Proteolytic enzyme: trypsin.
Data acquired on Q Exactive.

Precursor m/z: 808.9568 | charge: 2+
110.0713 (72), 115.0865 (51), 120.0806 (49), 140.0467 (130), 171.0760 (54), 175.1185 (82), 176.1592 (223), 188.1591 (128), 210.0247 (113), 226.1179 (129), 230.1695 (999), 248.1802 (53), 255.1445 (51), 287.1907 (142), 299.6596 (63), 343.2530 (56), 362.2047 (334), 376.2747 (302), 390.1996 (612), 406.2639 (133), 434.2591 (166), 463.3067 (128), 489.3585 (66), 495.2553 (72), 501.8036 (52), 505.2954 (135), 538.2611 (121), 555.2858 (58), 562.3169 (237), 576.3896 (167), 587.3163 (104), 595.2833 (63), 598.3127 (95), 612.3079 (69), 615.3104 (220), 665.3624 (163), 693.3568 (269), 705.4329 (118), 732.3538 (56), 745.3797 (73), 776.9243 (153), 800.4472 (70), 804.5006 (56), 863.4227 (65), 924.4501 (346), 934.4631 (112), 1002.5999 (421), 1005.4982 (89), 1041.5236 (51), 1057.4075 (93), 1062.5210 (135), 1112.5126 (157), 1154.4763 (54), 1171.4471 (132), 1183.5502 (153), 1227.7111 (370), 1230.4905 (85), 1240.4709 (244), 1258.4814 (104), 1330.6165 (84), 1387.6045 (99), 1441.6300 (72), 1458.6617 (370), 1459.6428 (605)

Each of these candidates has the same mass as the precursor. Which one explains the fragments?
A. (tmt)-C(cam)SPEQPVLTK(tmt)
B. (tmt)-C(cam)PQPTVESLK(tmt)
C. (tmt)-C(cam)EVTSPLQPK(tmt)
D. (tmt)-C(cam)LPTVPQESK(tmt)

(B)

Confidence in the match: very high
Fragment annotation:
tag ion	230.1695
a1	362.2047
y1	376.2747
b1	390.1996
y2	489.3585
y7++	501.8036
y3	576.3896
a3	587.3163
b3	615.3104
y4	705.4329
precursor-NH3++	800.4472
y5	804.5006
y7	1002.5999
b7	1041.5236
y9	1227.7111